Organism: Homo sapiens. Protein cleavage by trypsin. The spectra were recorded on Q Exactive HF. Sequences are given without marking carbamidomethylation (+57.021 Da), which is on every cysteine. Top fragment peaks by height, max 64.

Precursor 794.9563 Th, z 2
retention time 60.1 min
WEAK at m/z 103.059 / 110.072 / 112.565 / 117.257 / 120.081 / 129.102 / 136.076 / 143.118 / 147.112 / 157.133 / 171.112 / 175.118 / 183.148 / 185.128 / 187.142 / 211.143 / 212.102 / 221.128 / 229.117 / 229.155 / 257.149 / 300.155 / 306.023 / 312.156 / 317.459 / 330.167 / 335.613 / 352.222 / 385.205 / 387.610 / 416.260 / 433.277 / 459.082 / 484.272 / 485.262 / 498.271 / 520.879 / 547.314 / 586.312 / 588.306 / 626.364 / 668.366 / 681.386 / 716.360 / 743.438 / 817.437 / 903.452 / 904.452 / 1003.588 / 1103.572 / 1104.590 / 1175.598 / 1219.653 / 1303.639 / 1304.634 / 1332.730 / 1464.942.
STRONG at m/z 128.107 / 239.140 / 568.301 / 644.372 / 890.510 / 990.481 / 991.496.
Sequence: [Acetyl]-LTLDTIFVPNTGKK [good, 85%]
Error: +6.8 ppm
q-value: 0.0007
From protein: Non-selective voltage-gated ion channel VDAC3 (VDAC3, Q9Y277)
Species: Homo sapiens
Measured neutral mass: 1587.898 Da
Order not fixed by the main ion series: L1-T2, T11-K13
Ions assigned: F immonium 120.08, a1 128.11, y1-H2O 129.10, y1 147.11, PN internal 212.10, LD internal 229.12, a2 229.16, b2-H2O 239.14, b2 257.15, TLD-H2O internal 312.16, TLD internal 330.17, b3-H2O 352.22, y4 433.28, b4 485.26, y5 547.31, b5-H2O 568.30, b5 586.31, y6-H2O 626.36, y6 644.37, b6-H2O 681.39, y7 743.44, y8 890.51, y9 1003.59, y11 1219.65, y12 1332.73